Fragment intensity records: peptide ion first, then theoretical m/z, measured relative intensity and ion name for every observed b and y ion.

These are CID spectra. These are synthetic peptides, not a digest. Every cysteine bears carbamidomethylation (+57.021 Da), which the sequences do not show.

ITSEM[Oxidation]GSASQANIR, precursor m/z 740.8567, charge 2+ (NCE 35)
288.203	15	y(2)
302.171	1	b(3)
402.246	31	y(3)
431.214	6	b(4)
473.283	52	y(4)
525.753	8	y(10)++
578.249	15	b(5)
590.275	7	y(11)++
601.342	40	y(5)
633.791	62	y(12)++
635.271	12	b(6)
684.315	22	y(13)++
688.374	100	y(6)
722.303	33	b(7)
759.411	49	y(7)
793.340	18	b(8)
846.443	25	y(8)
880.372	4	b(9)
903.464	76	y(9)
1008.430	13	b(10)
1050.500	43	y(10)
1079.467	14	b(11)
1179.542	6	y(11)
1193.510	9	b(12)
1266.574	13	y(12)
1306.594	13	b(13)

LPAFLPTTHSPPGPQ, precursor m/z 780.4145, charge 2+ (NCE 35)
244.129	4	y(2)
282.181	2	b(3)
301.151	2	y(3)
398.203	9	y(4)
429.250	23	b(4)
495.256	38	y(5)
509.751	3	y(10)++
542.334	24	b(5)
566.293	2	y(11)++
582.288	11	y(6)
630.343	1	b(12)++
639.386	1	b(6)
658.854	5	b(13)++
675.346	3	y(13)++
707.380	16	b(14)++
719.347	2	y(7)
723.872	10	y(14)++
740.434	2	b(7)
820.395	3	y(8)
841.482	2	b(8)
921.442	2	y(9)
978.541	10	b(9)
1018.495	100	y(10)
1065.573	33	b(10)
1131.579	17	y(11)
1162.625	6	b(11)
1278.648	6	y(12)
1316.700	10	b(13)
1349.685	5	y(13)
1413.753	3	b(14)

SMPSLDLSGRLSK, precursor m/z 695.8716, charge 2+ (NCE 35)
494.793	1	y(9)++
522.761	3	b(10)++
560.352	3	y(5)
586.835	100	y(11)++
631.276	2	b(6)
647.383	5	y(6)
652.356	2	y(12)++
760.468	9	y(7)
875.495	7	y(8)
988.579	2	y(9)
1044.514	2	b(10)
1075.611	2	y(10)
1157.598	2	b(11)
1172.663	8	y(11)
1244.630	2	b(12)

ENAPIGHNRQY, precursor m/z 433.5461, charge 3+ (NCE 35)
182.081	4	y(1)
360.177	10	b(7)++
417.199	2	b(8)++
444.228	100	y(7)++
492.754	88	y(8)++
528.273	94	y(9)++
580.284	8	y(4)
585.294	4	y(10)++
774.364	4	y(6)

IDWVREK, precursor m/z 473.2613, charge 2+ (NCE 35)
147.113	2	y(1)
229.118	9	b(2)
276.155	2	y(2)
359.206	100	y(5)++
400.208	1	b(6)++
415.198	6	b(3)
416.719	29	y(6)++
432.257	12	y(3)
514.266	2	b(4)
531.325	16	y(4)
670.367	7	b(5)
717.404	34	y(5)
799.410	12	b(6)
832.431	13	y(6)

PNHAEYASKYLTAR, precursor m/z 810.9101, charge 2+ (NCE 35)
347.204	6	y(3)
349.162	9	b(3)
392.175	2	b(7)++
420.199	7	b(4)
460.288	11	y(4)
549.242	13	b(5)
623.351	22	y(5)
636.833	9	y(11)++
637.812	4	b(11)++
705.362	100	y(12)++
712.305	15	b(6)
723.854	2	b(13)++
751.446	9	y(6)
762.384	20	y(13)++
783.342	17	b(7)
838.478	26	y(7)
870.374	6	b(8)
909.515	31	y(8)
998.469	7	b(9)
1072.579	41	y(9)
1161.532	4	b(10)
1201.621	43	y(10)
1272.658	31	y(11)
1274.616	15	b(11)
1409.717	6	y(12)
1446.701	2	b(13)

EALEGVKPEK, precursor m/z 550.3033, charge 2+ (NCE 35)
201.087	15	b(2)
314.171	10	b(3)
373.208	60	y(3)
393.721	10	y(7)++
443.214	10	b(4)
450.263	65	y(8)++
485.782	30	y(9)++
501.303	45	y(4)
599.304	20	b(6)
600.372	10	y(5)
657.393	100	y(6)
786.436	55	y(7)
899.520	20	y(8)
953.494	20	b(9)